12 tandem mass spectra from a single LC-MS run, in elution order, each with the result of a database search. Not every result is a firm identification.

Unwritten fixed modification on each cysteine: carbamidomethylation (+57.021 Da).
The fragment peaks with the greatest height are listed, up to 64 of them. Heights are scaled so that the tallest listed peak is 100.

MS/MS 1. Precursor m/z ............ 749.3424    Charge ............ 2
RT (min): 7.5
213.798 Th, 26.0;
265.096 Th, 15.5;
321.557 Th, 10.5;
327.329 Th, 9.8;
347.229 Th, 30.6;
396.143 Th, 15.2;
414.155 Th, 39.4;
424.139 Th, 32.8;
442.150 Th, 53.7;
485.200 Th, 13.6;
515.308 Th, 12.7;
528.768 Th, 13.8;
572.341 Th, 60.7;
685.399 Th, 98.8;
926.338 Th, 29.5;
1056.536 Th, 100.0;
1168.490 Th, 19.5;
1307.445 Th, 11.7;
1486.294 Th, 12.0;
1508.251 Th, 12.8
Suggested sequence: GCSHPGGSADGPAK(lac)K
How sure: 0.35
Explained peaks: 347.229 [y2] | 414.155 [a4] | 424.139 [b4-18] | 442.150 [b4] | 485.200 [int PGGSAD] | 528.768 [y11(2+)] | 572.341 [y5] | 926.338 [b10] | 1056.536 [y11]

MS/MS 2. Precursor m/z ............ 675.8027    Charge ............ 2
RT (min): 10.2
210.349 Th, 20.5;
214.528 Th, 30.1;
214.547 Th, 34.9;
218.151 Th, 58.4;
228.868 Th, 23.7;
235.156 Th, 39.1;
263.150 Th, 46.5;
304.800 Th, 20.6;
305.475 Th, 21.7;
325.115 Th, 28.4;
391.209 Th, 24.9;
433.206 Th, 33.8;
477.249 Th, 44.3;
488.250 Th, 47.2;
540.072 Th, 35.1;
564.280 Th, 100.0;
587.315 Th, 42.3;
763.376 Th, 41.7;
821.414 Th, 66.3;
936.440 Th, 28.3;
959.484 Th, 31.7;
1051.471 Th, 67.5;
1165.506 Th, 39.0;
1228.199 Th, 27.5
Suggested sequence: NANDDGK(lac)SCVAK
How sure: 0.90
Modified residues: lactylation on K7 | Error: +2.0 ppm | Intensity explained: 42%
Explained peaks: 218.151 [y2] | 477.249 [y4] | 564.280 [y5] | 821.414 [y7] | 936.440 [y8] | 1051.471 [y9] | 1165.506 [y10]

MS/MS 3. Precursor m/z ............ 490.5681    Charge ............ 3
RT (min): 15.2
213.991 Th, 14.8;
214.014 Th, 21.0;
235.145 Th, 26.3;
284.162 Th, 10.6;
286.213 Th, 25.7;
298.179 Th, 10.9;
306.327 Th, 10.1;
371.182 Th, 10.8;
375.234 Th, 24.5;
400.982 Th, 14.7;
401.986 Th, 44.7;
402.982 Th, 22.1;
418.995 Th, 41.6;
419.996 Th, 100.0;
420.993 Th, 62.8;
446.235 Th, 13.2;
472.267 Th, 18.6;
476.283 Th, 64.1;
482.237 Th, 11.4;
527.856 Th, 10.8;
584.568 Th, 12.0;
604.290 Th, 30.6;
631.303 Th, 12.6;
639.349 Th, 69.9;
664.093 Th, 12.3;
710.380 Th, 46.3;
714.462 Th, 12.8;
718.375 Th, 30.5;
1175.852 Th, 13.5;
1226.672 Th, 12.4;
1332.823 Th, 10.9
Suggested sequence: EESAASGGAAYTK(lac)R
How sure: 0.40
Explained peaks: 375.234 [y2] | 476.283 [y3] | 639.349 [y4] | 710.380 [y5]

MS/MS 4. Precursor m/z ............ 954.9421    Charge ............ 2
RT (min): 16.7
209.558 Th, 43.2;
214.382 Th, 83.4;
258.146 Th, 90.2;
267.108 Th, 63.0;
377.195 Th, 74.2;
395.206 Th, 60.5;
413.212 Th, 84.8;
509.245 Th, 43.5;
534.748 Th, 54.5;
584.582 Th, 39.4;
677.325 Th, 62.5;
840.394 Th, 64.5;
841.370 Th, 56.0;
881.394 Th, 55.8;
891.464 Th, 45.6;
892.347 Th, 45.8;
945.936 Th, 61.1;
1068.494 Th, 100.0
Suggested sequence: HGK(lac)NCTAGAVYTYHEK at M+1
How sure: 0.40
Explained peaks: 258.146 [y2-18] | 267.108 [int HE] | 377.195 [b3-18] | 395.206 [b3] | 413.212 [y3] | 509.245 [b4] | 534.748 [b10(2+)] | 677.325 [y5] | 840.394 [y6] | 841.370 [b7] | 881.394 [b15(2+)] | 945.936 [prec-17(2+)] | 1068.494 [b10]

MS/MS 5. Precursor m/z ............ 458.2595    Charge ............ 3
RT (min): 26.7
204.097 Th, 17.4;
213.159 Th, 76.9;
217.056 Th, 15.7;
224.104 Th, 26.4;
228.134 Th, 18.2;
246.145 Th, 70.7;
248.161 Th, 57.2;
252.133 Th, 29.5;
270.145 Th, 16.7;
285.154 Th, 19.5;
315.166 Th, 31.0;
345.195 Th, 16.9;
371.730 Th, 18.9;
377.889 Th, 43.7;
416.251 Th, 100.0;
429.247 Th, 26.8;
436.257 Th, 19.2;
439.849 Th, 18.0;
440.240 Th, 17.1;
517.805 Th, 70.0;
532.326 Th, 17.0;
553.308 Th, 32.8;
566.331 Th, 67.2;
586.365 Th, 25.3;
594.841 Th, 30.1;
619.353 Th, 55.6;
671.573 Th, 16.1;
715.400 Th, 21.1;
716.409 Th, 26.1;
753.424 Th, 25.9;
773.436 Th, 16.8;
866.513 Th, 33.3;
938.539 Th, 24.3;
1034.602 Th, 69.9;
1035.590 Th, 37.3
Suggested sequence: SPGPPALK(lac)HPATK
How sure: 0.90
Modified residues: lactylation on K8 | Error: +4.1 ppm | Intensity explained: 59%
Explained peaks: 224.104 [b3-18] | 248.161 [y2] | 252.133 [int PGP] | 270.145 [int PAT] | 377.889 [y10(3+)] | 416.251 [y4] | 429.247 [y12(3+)] | 517.805 [y9(2+)] | 553.308 [y5] | 566.331 [y10(2+)] | 594.841 [y11(2+)] | 619.353 [int PALK(lac)H] | 716.409 [int PPALK(lac)H] | 753.424 [y6] | 866.513 [y7] | 1034.602 [y9]

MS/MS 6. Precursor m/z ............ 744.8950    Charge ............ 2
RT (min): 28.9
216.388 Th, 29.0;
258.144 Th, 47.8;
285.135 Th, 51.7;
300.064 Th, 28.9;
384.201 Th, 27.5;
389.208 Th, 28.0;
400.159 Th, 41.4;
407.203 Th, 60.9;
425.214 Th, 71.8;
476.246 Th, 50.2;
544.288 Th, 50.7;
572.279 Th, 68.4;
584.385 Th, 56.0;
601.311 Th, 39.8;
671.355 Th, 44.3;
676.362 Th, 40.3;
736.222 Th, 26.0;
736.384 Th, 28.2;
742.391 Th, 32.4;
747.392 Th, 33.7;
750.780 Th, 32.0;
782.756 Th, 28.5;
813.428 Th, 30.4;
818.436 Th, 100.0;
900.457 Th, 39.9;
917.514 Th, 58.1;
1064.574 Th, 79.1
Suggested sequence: K(lac)SHFVAASLSNQK
How sure: 0.90
Modified residues: lactylation on K1 | Error: +1.5 ppm | Intensity explained: 80%
Explained peaks: 258.144 [y2-17] | 285.135 [int HF] | 384.201 [int HFV] | 389.208 [y3] | 407.203 [b3-18] | 425.214 [b3] | 476.246 [y4] | 544.288 [a4] | 572.279 [b4] | 601.311 [y11(2+)] | 671.355 [b5] | 676.362 [y6] | 736.384 [prec-17(2+)] | 742.391 [b6] | 747.392 [y7] | 813.428 [b7] | 818.436 [y8] | 900.457 [b8] | 917.514 [y9] | 1064.574 [y10]

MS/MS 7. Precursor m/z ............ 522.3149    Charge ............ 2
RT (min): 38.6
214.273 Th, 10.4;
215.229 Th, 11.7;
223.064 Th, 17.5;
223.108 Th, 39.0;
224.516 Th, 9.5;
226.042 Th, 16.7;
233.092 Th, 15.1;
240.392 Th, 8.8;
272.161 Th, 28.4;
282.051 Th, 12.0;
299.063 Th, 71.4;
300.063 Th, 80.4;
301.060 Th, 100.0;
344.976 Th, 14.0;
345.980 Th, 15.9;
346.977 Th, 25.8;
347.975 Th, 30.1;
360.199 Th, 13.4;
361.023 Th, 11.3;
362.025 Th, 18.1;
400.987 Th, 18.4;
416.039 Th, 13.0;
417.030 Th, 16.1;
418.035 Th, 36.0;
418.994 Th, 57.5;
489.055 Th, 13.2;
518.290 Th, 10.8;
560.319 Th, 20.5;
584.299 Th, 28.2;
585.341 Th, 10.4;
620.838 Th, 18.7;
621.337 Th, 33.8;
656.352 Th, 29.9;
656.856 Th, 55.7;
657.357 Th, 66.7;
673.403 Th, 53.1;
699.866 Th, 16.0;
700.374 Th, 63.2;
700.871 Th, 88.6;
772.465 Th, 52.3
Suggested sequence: SAIVIK(lac)AGGR
How sure: 0.40
Explained peaks: 272.161 [b3] | 360.199 [y4] | 560.319 [y5] | 673.403 [y6] | 772.465 [y7]

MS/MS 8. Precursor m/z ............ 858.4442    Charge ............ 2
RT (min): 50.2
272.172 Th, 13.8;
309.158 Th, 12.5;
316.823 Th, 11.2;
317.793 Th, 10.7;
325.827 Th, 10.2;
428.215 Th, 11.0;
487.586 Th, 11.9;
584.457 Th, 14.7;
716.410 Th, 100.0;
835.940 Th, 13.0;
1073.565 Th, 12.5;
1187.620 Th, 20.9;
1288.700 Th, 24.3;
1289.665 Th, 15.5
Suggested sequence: TPTQTNGSNVPFK(lac)PR
How sure: 0.40
Explained peaks: 272.172 [y2] | 428.215 [b4] | 716.410 [y5] | 1187.620 [y10]

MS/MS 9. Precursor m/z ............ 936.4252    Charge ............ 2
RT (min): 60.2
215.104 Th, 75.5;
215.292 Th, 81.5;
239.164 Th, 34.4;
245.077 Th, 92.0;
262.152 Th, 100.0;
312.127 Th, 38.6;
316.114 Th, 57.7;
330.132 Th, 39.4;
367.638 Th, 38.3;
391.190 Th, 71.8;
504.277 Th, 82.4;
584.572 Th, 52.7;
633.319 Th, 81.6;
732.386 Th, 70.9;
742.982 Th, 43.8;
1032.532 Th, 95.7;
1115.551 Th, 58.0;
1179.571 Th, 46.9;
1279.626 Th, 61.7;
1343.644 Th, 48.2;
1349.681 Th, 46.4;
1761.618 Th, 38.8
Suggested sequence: DVDEAYMN(deam)K(lac)VELESR at M+1
How sure: 0.90
Modified residues: deamidation on N8 and lactylation on K9 | Intensity explained: 43%
Explained peaks: 215.104 [b2] | 262.152 [y2] | 316.114 [int DEA] | 330.132 [b3] | 391.190 [y3] | 504.277 [y4] | 633.319 [y5] | 732.386 [y6]

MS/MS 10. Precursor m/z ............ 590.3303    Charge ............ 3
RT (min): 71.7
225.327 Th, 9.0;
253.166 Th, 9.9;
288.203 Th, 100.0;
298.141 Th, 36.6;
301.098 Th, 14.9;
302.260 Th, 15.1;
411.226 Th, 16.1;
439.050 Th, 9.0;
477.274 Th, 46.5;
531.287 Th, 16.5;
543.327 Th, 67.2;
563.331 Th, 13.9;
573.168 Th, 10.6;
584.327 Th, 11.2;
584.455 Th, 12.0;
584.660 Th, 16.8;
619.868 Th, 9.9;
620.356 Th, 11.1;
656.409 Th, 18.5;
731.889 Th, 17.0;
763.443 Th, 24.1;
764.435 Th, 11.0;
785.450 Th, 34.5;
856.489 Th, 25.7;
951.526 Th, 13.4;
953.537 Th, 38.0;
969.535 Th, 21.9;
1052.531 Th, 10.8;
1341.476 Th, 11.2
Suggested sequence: QNSK(lac)LRPEVLQDLR at M+1
How sure: 0.40
Explained peaks: 288.203 [y2] | 531.287 [y4] | 563.331 [y9(2+)] | 584.327 [prec-17(3+)] | 584.660 [prec-17(3+) M+1] | 619.868 [y10(2+)] | 731.889 [b12-18(2+)] | 763.443 [y12(2+)] | 951.526 [y8-18] | 969.535 [y8]

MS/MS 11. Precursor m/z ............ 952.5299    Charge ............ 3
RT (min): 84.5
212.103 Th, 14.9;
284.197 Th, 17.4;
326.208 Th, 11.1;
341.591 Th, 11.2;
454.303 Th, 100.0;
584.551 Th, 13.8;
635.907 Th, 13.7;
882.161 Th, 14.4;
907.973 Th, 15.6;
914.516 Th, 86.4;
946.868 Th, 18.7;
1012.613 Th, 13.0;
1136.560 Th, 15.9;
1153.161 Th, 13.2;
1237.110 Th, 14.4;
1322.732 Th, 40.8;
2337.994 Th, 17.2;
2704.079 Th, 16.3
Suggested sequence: NPPNQSSNERPPSLLVIETK(lac)KPPLK
How sure: 0.20
Close rivals: NPPNQSSNERPPSLLVIETKK(lac)PPLK (confidence 0.20)
Explained peaks, taking the likeliest candidate: 212.103 [b2] | 454.303 [y4] | 882.161 [y23(3+)] | 914.516 [y24(3+)] | 1012.613 [y8] | 1153.161 [y20(2+)] | 1322.732 [y23(2+)]

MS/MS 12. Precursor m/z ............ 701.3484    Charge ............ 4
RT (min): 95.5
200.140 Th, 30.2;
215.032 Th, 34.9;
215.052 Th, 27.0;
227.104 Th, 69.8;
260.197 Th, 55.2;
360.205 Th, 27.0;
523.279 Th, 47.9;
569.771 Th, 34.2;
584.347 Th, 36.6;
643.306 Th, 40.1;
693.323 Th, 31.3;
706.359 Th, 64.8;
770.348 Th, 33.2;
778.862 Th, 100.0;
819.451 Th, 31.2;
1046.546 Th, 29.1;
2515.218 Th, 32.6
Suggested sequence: K(lac)DTSNHFHVFVGDLSPEITTEDIK at M+1
How sure: 0.40
Explained peaks: 227.104 [int PE] | 260.197 [y2] | 523.279 [y9(2+)] | 569.771 [b9(2+)] | 643.306 [b10(2+)] | 706.359 [y6] | 770.348 [b13-17(2+)] | 778.862 [b13(2+)] | 819.451 [y7]

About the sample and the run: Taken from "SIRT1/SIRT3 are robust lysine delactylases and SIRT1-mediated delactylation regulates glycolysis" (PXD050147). Sample species: Homo sapiens. HepG2 cell lysates were digested in solution with trypsin. Peptides were enriched with pan anti-Kla or pan anti-Kac antibody beads in NETN buffer, eluted with 0.1% TFA, and analysed label-free on a Q Exactive HF. Conditions of this sample: strain: HepG2; material: cells; health: hepatoblastoma; genotype: SIRT1 knockout; extract: lysine lactylation peptide enrichment (pan anti-Kla). Enzyme used for proteolysis: trypsin. The spectra come from Q Exactive HF, and fragmentation was by HCD.